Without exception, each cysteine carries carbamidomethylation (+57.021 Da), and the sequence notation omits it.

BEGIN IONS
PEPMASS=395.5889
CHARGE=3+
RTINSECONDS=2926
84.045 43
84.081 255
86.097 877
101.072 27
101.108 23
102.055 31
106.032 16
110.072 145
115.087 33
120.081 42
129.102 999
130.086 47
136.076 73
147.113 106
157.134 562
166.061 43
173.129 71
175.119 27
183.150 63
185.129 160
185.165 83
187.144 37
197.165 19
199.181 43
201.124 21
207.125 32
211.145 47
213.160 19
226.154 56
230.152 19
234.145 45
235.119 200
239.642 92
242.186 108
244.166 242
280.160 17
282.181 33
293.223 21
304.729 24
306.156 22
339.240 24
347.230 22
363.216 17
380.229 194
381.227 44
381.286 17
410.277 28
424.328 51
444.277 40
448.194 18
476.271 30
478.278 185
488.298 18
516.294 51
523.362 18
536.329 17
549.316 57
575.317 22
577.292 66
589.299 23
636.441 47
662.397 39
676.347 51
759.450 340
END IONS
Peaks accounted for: {"imm. K-NH3": 84.081, "imm. L/I": 86.097, "imm. K": 101.108, "imm. H": 110.072, "y1-H2O": 129.102, "y1-NH3": 130.086, "y1": 147.113, "a2": 157.134, "int(PL-CO)": 183.150, "b2": 185.129, "int(PH-CO)": 207.125, "int(PL)": 211.145, "y2-H2O": 226.154, "int(PH)": 235.119, "y4++": 239.642, "int(LK)": 242.186, "y2": 244.166, "int(PLA)": 282.181, "int(APH)": 306.156, "int(LKP)": 339.240, "y3-H2O": 363.216, "y7++": 380.229, "y3": 381.227, "int(KPLA)": 410.277, "y8++": 444.277, "y4": 478.278, "int(PLAPH)": 516.294, "b5": 523.362, "y5": 549.316, "b6": 636.441, "y6": 662.397, "y7": 759.450}
Leading candidate: ALLKPLAPHPK
Confidence: very high, 99%
Explained intensity: 83%
Cleavages seen: 9 of 10
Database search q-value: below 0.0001
Neutral mass: 1183.745 Da
Order not fixed by the main ion series: A1-L2

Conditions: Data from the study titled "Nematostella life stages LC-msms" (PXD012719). The sample originates from Nematostella vectensis. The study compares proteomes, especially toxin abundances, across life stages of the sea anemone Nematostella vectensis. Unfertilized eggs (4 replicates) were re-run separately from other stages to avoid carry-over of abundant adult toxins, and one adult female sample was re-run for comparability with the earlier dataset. Digestion enzyme: trypsin. MS instrument: Q Exactive | fragmentation: HCD.